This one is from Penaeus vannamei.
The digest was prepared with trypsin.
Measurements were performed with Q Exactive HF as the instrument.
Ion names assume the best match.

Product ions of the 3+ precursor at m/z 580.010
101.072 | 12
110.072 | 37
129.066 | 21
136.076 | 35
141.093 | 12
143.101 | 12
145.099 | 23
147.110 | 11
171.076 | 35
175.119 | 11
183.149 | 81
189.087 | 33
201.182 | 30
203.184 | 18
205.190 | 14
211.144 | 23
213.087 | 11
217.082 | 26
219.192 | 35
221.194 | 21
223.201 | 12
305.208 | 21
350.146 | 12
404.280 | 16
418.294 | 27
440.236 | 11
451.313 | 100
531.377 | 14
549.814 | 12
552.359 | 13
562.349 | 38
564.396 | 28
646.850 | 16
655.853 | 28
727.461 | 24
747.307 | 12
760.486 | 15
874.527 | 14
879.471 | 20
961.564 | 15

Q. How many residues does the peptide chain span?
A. The peptide has 10 residues.

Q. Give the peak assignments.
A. y1 451.31, y2 552.36, y5 879.47, y5++ 440.24, b1 418.29, b2 531.38, b4 760.49, imm(Q) 101.07, cleaved tag 305.21

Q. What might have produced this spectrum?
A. [iTRAQ8plex]-LLTQVPDDTK[iTRAQ8plex] (99%)